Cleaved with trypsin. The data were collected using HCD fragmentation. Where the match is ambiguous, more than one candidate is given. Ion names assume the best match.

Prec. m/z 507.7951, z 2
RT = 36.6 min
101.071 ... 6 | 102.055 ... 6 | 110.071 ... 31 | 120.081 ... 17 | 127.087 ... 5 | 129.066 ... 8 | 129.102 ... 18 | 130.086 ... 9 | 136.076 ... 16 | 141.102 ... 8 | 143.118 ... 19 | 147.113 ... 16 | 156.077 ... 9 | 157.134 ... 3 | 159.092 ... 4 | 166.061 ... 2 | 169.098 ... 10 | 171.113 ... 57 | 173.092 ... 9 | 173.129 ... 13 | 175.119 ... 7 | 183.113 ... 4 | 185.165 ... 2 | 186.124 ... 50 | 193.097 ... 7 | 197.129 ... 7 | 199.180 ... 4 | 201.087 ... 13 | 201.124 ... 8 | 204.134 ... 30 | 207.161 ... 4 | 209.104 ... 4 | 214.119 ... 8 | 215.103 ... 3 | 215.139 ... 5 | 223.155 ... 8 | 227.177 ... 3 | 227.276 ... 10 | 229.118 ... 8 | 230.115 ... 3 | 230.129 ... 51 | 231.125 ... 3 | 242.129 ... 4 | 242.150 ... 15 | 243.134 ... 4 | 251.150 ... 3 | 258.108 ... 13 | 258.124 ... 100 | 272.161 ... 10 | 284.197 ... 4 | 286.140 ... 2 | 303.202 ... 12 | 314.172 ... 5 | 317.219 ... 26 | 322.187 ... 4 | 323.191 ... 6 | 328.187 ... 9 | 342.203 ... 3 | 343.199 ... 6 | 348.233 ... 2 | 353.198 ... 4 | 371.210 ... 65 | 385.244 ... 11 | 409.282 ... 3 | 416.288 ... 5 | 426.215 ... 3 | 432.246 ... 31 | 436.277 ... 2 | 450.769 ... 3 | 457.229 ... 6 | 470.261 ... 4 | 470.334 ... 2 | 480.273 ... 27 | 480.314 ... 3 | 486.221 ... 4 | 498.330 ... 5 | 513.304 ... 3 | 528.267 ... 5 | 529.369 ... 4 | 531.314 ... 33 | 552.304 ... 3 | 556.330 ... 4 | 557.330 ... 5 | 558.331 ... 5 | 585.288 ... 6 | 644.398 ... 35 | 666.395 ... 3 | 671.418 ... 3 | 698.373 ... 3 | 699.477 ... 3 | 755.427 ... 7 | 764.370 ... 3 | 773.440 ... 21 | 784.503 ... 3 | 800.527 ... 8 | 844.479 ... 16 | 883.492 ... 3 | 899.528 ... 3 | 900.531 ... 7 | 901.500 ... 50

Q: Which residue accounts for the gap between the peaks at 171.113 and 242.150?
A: Observed difference: 71.037. Matching residue: alanine (A). Residue mass: 71.037.

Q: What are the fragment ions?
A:
- y1, 147.113
- y2, 204.134
- y3, 317.219
- y4, 432.246
- y5, 531.314
- y6, 644.398
- y7, 773.440
- y8, 844.479
- y9, 901.500
- b2, 171.113
- b3, 242.150
- b7, 698.373
- y1-18, 129.102
- y1-17, 130.086
- y2-18, 186.124
- y5-18, 513.304
- y7-18, 755.427
- y9-18, 883.492
- a2, 143.118
- int. GAE, 258.108
- int. DLG, 286.140
- int. AEI, 314.172
- int. IVD, 328.187
- int. EIV, 342.203
- int. EIVD, 457.229
- immonium E, 102.055

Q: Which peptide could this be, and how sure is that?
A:
1) LGAEIVDLGK - firm